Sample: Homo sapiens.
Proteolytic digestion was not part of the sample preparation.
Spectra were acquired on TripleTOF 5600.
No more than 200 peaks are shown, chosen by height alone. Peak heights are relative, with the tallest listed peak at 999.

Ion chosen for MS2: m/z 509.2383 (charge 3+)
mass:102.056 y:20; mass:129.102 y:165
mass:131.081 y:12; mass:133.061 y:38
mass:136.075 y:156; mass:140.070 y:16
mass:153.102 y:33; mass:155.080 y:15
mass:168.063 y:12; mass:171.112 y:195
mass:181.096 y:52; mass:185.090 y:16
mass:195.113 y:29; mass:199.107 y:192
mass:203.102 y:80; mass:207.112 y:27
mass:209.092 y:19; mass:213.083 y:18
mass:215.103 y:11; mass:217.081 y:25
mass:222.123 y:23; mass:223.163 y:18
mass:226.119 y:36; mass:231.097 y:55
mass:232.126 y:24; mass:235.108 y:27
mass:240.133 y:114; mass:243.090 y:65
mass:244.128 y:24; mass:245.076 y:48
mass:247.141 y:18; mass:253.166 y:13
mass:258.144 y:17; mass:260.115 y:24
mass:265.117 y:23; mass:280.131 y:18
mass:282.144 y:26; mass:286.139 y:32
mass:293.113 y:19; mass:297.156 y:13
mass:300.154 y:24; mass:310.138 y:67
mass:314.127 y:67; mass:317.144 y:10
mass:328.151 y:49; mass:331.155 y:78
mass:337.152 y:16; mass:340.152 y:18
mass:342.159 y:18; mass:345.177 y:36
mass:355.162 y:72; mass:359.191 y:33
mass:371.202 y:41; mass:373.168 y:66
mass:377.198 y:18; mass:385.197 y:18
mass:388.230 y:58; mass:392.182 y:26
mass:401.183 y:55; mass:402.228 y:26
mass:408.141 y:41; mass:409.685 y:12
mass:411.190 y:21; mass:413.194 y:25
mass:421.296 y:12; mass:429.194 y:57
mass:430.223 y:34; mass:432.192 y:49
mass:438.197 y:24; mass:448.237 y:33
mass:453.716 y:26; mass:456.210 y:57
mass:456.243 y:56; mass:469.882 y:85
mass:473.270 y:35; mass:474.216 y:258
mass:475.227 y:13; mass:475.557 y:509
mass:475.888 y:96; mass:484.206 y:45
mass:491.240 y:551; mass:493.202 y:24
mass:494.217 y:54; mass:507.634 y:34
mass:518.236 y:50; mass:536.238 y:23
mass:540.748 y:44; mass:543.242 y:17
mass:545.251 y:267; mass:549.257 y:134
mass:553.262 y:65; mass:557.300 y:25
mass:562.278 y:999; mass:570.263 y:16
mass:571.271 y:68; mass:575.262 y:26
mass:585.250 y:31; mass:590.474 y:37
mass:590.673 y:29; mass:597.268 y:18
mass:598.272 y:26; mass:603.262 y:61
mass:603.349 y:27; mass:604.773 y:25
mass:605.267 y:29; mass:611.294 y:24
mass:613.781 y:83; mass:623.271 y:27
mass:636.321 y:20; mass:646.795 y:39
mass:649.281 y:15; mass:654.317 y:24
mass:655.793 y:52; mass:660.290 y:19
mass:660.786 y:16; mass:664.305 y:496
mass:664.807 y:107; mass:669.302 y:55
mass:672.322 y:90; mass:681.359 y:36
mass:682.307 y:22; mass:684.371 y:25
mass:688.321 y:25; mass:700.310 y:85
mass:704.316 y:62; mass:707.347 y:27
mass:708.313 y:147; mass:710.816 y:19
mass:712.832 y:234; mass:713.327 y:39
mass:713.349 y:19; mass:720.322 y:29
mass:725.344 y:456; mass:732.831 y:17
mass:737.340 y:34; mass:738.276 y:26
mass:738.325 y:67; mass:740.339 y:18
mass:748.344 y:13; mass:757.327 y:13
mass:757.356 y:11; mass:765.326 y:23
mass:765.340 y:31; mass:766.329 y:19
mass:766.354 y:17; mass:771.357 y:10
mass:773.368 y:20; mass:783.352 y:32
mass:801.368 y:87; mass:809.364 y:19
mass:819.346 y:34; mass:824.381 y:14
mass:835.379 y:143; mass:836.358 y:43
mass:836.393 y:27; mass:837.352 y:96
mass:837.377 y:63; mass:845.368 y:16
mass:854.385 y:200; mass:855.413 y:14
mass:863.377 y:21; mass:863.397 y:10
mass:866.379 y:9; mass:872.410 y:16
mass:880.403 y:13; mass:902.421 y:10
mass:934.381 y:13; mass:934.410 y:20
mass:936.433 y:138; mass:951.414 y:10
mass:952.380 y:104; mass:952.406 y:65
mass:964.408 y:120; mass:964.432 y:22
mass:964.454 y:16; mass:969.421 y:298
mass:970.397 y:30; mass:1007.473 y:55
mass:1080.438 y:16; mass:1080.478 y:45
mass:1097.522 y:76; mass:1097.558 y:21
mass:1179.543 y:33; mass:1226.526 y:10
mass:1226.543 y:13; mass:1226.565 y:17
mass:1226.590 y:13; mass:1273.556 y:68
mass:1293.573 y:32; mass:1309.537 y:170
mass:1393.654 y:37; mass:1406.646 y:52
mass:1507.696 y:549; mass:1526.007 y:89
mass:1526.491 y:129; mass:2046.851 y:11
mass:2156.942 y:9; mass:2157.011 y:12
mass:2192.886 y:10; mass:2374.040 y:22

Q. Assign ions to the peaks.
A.
562.278 y5
491.240 y4
475.557 y12+++
664.305 y11++
725.344 y6
969.421 y8
545.251 y5-NH3
474.216 y4-NH3
712.832 y12++
854.385 y7
171.112 a2
199.107 b2
136.075 Imm-Y
708.313 y6-NH3
936.433 a8
549.257 y9++
964.408 b8
240.133 internal EK-H2O
664.807 y11++ isotope
952.380 y8-NH3
837.352 y7-NH3
475.888 y12+++ isotope
672.322 b6
801.368 b7
700.310 internal PTEKDE
613.781 y10++
203.102 internal TE-CO
331.155 internal ACR
1097.522 y9
355.162 internal EKD-H2O
571.271 internal PTEKD
373.168 internal EKD
704.316 y12-NH3++
388.230 y3
429.194 b4
456.243 internal PTEK
401.183 b7++
231.097 internal TE
494.217 internal YACR
655.793 y11-NH3++
1406.646 y12-H2O
181.096 b2-H2O
518.236 b9++
328.151 b6-NH3++
245.076 internal DE
1080.478 y9-NH3
540.748 y9-NH3++
836.358 y7-H2O
371.202 y3-NH3
408.141 internal DEY
713.327 y12++ isotope
133.061 y1
1393.654 b12
430.223 internal ACRV
359.191 internal TEK
783.352 b7-H2O
605.267 y10-NH3++
207.112 internal YA-CO
235.108 internal YA
282.144 b3-H2O
392.182 b7-H2O++
604.773 y10-H2O++
217.081 internal DE-CO
688.321 b12-H2O++
557.300 b5
260.115 internal CR
244.128 internal KD
232.126 y2
300.154 b3
654.317 b6-H2O
265.117 internal EY-CO
536.238 internal KDEY
411.190 b4-H2O
773.368 a7
102.056 Imm-E
293.113 internal EY
258.144 internal EK
1226.543 y10
475.227 y4-NH3 isotope
215.103 y2-NH3
951.414 y8-H2O

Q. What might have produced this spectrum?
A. TPTEKDEYACRVN
Estimated probability: 0.99
Lower-ranked matches: none in contention